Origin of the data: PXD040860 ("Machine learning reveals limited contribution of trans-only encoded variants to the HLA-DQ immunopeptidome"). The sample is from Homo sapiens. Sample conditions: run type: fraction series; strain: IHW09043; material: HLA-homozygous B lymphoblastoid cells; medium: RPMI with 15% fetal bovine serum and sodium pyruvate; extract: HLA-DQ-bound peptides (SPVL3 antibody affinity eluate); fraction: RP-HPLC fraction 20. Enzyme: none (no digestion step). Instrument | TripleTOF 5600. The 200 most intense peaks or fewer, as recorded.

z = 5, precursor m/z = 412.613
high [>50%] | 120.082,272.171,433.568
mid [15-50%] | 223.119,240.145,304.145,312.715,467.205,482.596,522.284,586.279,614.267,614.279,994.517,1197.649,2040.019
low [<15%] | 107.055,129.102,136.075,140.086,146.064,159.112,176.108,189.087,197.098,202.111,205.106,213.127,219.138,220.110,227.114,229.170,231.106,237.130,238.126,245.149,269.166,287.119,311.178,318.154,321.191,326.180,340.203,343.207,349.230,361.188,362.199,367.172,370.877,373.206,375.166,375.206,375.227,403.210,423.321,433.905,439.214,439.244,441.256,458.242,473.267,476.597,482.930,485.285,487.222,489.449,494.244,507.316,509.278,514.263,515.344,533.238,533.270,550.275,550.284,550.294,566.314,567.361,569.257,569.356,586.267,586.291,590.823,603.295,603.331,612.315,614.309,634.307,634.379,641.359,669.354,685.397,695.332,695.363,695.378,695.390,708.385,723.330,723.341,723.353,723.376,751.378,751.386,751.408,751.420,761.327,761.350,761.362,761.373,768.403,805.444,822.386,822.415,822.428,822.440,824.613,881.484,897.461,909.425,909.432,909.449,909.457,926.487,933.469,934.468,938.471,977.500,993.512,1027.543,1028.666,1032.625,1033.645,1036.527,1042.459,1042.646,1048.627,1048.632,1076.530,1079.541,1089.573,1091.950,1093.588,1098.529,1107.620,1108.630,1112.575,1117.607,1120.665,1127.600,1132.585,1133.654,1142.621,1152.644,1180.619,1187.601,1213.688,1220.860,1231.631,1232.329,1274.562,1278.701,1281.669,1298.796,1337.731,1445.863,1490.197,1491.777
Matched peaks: 272.171 y2 +PR, 458.242 y4 +GE, 768.403 y7 +PGR, 370.877 y10+++ +VSR, 1197.649 y11 +S, 433.568 y12+++ +T, 723.376 y13++ +F, 482.596 y13+++, 304.145 b2 +M[+15.9949]R, 467.205 b3 +Y, 614.279 b4 +F, 761.350 b5 +F, 723.353 b12++, 751.386 y7-NH3, 994.517 y9-NH3, 1093.588 y10-NH3, 1180.619 y11-NH3, 590.823 y11-NH3++, 1281.669 y12-NH3, 240.145 b2-CH4SO, 287.119 b2-NH3, 403.210 b3-CH4SO, 550.275 b4-CH4SO, 439.214 a3, 586.279 a4, 189.087 int(TS), 343.207 int(VSR), 614.309 int(RYFF), 120.082 Imm-F, 136.075 Imm-Y, 433.905 y12+++ M+1, 482.930 y13+++ M+1
Matches:
1) M[+15.9949]RYFFTSVSRPGRGEPR (prob. 99%)
PTMs: oxidation on M1 | Theoretical neutral mass: 2058.0218 Da | Explained intensity: 51% | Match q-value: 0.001 | Source protein: HLA class I histocompatibility antigen, A alpha chain (HLA-A, P04439) | Position in protein: 29-45 | Precursor neutral mass: 2058.029 Da